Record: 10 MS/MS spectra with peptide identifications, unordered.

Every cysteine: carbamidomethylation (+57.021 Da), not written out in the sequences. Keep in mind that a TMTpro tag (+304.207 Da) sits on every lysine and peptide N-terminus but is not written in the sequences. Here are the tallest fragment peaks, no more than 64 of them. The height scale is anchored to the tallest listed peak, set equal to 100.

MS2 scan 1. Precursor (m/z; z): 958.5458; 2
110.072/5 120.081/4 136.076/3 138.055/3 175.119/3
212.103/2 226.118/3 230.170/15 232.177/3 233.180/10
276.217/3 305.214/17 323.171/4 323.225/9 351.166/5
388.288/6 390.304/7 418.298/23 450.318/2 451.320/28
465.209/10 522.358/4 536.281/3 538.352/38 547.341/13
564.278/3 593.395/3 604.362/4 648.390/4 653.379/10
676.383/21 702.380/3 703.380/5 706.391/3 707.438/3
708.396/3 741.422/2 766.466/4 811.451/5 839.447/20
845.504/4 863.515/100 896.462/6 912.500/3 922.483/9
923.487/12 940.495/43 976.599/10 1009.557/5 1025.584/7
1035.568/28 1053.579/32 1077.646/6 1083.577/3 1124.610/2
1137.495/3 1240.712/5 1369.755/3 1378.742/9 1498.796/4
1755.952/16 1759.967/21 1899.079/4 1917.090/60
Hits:
* LEEYTIPLDSK, 99%
PTMs: only the fixed ones | Mass error: -1.5 ppm
Assignments: 451.320 is y1, 538.352 is y2, 653.379 is y3, 766.466 is y4, 863.515 is y5, 976.599 is y6, 1077.646 is y7, 1240.712 is y8, 1369.755 is y9, 1498.796 is y10, 418.298 is b1, 547.341 is b2, 676.383 is b3, 839.447 is b4, 940.495 is b5, 1053.579 is b6, 1378.742 is b9, 845.504 is y5-H2O, 922.483 is b5-H2O, 1035.568 is b6-H2O, 390.304 is a1, 648.390 is a3, 811.451 is a4, 912.500 is a5, 1025.584 is a6, 136.076 is imm. Y, 305.214 is tag ion

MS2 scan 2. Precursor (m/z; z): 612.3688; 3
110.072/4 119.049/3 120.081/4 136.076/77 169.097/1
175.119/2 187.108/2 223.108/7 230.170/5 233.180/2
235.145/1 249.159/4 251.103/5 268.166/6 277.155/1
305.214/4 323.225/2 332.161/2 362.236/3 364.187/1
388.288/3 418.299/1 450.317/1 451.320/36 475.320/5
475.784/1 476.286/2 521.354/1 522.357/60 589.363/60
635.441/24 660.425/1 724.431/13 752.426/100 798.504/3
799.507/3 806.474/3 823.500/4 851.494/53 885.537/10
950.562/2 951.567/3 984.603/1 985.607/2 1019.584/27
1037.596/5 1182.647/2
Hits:
* GLNYVVSYLAK, 99%
PTMs: only the fixed ones | Mass error: -0.2 ppm
Assignments: 451.320 is y1, 522.357 is y2, 635.441 is y3, 798.504 is y4, 885.537 is y5, 984.603 is y6, 362.236 is b1, 475.320 is b2, 589.363 is b3, 752.426 is b4, 851.494 is b5, 950.562 is b6, 1037.596 is b7, 1019.584 is b7-H2O, 1182.647 is b8-H2O, 724.431 is a4, 823.500 is a5, 169.097 is int. VS-H2O, 187.108 is int. VS, 223.108 is int. SY-CO, 249.159 is int. YL-CO, 251.103 is int. SY, 277.155 is int. YL, 364.187 is int. SYL, 136.076 is imm. Y, 305.214 is tag ion

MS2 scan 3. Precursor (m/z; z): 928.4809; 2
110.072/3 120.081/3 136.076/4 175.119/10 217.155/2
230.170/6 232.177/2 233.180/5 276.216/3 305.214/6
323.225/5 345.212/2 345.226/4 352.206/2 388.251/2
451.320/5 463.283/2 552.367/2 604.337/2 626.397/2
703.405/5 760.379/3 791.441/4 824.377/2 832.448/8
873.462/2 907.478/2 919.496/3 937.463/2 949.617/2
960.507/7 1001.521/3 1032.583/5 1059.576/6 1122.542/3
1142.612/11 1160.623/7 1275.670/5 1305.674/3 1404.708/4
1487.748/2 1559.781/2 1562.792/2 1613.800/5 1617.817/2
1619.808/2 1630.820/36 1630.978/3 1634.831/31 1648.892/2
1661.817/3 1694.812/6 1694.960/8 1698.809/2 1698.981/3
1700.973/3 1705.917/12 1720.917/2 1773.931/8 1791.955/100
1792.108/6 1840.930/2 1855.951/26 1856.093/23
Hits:
* M(ox)ENELQGFLEVAR, 90%
PTMs: oxidation on M1 | Mass error: +0.1 ppm
Assignments: 175.119 is y1, 345.226 is y3, 791.441 is y7, 919.496 is y8, 1032.583 is y9, 1275.670 is y11, 1404.708 is y12, 824.377 is b4, 937.463 is b5, 1122.542 is b7, 760.379 is b4-CH4SO, 873.462 is b5-CH4SO, 1001.521 is b6-CH4SO, 1855.951 is precursor, 120.081 is imm. F, 305.214 is tag ion

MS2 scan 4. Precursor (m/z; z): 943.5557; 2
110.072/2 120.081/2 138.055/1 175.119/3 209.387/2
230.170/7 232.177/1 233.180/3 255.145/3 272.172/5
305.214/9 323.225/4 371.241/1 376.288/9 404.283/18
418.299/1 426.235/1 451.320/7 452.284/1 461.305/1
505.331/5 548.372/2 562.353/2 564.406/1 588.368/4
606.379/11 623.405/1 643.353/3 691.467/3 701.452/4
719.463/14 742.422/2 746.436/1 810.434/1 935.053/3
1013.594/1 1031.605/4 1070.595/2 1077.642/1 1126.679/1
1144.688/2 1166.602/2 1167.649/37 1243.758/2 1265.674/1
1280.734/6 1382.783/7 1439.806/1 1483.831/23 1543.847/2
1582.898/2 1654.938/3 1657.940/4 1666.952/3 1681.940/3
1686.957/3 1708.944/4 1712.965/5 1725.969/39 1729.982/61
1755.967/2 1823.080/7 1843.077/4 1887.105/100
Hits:
* VTTLPNTLVGNTVPR, 99%
PTMs: only the fixed ones | Mass error: +0.6 ppm
Assignments: 175.119 is y1, 272.172 is y2, 371.241 is y3, 643.353 is y6, 742.422 is y7, 1070.595 is y10, 1167.649 is y11, 1280.734 is y12, 404.283 is b1, 505.331 is b2, 606.379 is b3, 719.463 is b4, 1031.605 is b7, 1144.688 is b8, 1243.758 is b9, 255.145 is y2-NH3, 588.368 is b3-H2O, 701.452 is b4-H2O, 1013.594 is b7-H2O, 1126.679 is b8-H2O, 376.288 is a1, 691.467 is a4, 426.235 is int. TLPN, 305.214 is tag ion

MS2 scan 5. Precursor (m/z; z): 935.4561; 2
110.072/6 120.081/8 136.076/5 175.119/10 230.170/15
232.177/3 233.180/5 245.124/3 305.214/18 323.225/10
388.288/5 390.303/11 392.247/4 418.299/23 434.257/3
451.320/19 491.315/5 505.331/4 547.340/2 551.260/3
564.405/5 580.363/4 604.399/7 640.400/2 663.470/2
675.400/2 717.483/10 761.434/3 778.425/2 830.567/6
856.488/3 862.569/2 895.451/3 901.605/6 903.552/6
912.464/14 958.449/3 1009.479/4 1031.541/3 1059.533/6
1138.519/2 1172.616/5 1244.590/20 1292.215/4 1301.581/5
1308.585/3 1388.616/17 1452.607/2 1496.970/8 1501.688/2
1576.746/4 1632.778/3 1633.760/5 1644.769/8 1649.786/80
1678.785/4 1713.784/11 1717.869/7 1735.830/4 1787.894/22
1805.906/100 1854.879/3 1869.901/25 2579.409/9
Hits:
* ISYEDFLM(ox)MSASR, 95%
PTMs: oxidation on M8 | Mass error: +0.2 ppm
Assignments: 175.119 is y1, 551.260 is y5, 958.449 is y8, 1452.607 is y12, 418.299 is b1, 505.331 is b2, 912.464 is b5, 1059.533 is b6, 1172.616 is b7, 245.124 is y2-NH3, 1009.479 is y9-CH4SO, 1138.519 is y10-CH4SO, 1301.581 is y11-CH4SO, 1388.616 is y12-CH4SO, 390.303 is a1, 640.400 is a3, 1031.541 is a6, 1869.901 is precursor, 120.081 is imm. F, 136.076 is imm. Y, 305.214 is tag ion

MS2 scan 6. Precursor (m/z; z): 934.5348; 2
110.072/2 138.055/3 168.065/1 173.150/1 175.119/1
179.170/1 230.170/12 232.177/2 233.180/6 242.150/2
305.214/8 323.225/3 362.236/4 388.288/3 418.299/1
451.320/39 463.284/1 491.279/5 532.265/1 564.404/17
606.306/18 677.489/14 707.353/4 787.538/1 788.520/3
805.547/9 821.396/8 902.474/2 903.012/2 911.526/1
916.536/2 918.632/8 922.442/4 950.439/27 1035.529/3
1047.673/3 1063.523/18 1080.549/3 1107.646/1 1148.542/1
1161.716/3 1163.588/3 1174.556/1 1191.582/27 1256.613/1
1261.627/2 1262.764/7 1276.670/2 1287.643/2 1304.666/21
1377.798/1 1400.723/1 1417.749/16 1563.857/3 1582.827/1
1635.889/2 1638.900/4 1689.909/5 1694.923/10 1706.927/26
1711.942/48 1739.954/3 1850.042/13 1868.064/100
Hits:
* GEDTNELQLIK, 99%
PTMs: only the fixed ones | Mass error: +0.1 ppm
Assignments: 451.320 is y1, 564.404 is y2, 677.489 is y3, 805.547 is y4, 918.632 is y5, 1047.673 is y6, 1161.716 is y7, 1262.764 is y8, 1377.798 is y9, 362.236 is b1, 491.279 is b2, 606.306 is b3, 707.353 is b4, 821.396 is b5, 950.439 is b6, 1063.523 is b7, 1191.582 is b8, 1304.666 is b9, 1417.749 is b10, 787.538 is y4-H2O, 788.520 is y4-NH3, 1174.556 is b8-NH3, 1287.643 is b9-NH3, 1400.723 is b10-NH3, 463.284 is a2, 922.442 is a6, 1035.529 is a7, 1163.588 is a8, 1276.670 is a9, 1868.064 is precursor, 242.150 is int. LQ, 305.214 is tag ion

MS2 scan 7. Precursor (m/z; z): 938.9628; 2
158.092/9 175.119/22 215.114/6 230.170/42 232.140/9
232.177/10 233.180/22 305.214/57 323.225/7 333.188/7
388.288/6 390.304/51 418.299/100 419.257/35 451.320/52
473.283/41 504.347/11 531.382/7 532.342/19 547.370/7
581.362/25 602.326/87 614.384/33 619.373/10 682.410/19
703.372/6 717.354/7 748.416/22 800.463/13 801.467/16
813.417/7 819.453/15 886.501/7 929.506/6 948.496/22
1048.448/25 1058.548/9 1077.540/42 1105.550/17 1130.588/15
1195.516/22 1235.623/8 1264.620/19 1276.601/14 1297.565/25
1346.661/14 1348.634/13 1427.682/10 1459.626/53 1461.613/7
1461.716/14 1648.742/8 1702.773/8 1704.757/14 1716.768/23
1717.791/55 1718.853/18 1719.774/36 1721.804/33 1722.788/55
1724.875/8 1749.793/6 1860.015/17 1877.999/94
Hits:
* IYTFGCNDEGALGR, 99%
PTMs: only the fixed ones | Mass error: +0.0 ppm
Assignments: 175.119 is y1, 232.140 is y2, 473.283 is y5, 602.326 is y6, 717.354 is y7, 1048.448 is y10, 1195.516 is y11, 1459.626 is y13, 418.299 is b1, 581.362 is b2, 682.410 is b3, 886.501 is b5, 158.092 is y1-NH3, 215.114 is y2-NH3, 390.304 is a1, 305.214 is tag ion

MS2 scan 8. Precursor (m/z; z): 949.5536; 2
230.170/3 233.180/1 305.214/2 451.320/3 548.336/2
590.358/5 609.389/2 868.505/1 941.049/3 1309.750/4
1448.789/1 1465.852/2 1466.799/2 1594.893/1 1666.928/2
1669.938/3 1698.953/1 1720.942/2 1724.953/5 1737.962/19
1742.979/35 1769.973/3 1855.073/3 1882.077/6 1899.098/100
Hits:
* ERPPFVSTAGTK, 90%
PTMs: only the fixed ones | Mass error: +0.4 ppm
Assignments: 451.320 is y1, 609.389 is y3, 868.505 is y6, 590.358 is b2, 941.049 is precursor-NH3++, 305.214 is tag ion

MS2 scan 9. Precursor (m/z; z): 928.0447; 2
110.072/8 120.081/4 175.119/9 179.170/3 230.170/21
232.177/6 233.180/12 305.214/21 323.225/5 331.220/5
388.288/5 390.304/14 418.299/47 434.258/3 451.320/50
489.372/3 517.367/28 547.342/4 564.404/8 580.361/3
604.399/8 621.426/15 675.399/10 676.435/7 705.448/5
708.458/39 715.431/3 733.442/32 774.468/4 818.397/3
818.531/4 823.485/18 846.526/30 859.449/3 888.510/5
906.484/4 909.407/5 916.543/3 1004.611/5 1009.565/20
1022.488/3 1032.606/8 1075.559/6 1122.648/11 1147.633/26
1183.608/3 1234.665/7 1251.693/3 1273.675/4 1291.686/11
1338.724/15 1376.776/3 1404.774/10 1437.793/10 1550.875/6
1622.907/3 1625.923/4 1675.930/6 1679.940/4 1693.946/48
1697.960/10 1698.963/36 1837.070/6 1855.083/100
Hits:
* LVSELWDSGIK, 99%
PTMs: only the fixed ones | Mass error: +0.0 ppm
Assignments: 451.320 is y1, 564.404 is y2, 621.426 is y3, 708.458 is y4, 823.485 is y5, 1009.565 is y6, 1122.648 is y7, 1251.693 is y8, 1338.724 is y9, 1437.793 is y10, 418.299 is b1, 517.367 is b2, 604.399 is b3, 733.442 is b4, 846.526 is b5, 1032.606 is b6, 1147.633 is b7, 1234.665 is b8, 1291.686 is b9, 1404.774 is b10, 715.431 is b4-H2O, 1273.675 is b9-H2O, 390.304 is a1, 489.372 is a2, 705.448 is a4, 818.531 is a5, 1004.611 is a6, 1376.776 is a10, 1855.083 is precursor, 305.214 is tag ion

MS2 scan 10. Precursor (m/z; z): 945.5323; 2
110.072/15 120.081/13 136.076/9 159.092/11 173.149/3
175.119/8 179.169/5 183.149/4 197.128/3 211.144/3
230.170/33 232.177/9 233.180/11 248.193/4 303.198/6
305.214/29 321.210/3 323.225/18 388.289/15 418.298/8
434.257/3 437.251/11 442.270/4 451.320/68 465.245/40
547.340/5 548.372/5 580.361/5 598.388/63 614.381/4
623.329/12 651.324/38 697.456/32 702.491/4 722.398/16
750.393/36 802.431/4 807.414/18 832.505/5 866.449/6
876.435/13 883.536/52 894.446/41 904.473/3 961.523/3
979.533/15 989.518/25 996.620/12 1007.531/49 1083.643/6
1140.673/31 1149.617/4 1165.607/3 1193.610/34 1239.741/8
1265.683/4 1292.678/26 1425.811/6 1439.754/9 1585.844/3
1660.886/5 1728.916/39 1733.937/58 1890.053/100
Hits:
* CWVGSIWVFK, 99%
PTMs: only the fixed ones | Mass error: -1.0 ppm
Assignments: 451.320 is y1, 598.388 is y2, 697.456 is y3, 883.536 is y4, 996.620 is y5, 1083.643 is y6, 1140.673 is y7, 1239.741 is y8, 1425.811 is y9, 465.245 is b1, 651.324 is b2, 750.393 is b3, 807.414 is b4, 894.446 is b5, 1007.531 is b6, 1193.610 is b7, 1292.678 is b8, 1439.754 is b9, 876.435 is b5-H2O, 989.518 is b6-H2O, 437.251 is a1, 623.329 is a2, 722.398 is a3, 866.449 is a5, 979.533 is a6, 1165.607 is a7, 1890.053 is precursor, 120.081 is imm. F, 159.092 is imm. W, 305.214 is tag ion

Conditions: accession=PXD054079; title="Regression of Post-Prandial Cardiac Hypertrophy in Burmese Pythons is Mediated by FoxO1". The sample was sourced from Python bivittatus. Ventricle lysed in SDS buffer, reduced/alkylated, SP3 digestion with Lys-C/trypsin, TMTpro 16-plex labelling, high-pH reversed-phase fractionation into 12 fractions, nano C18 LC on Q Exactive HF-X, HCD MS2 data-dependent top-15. Proteins were subjected to digestion with trypsin. Spectra from Q Exactive HF-X. Fragments with a clear isotope pattern were recalculated as singly charged ions.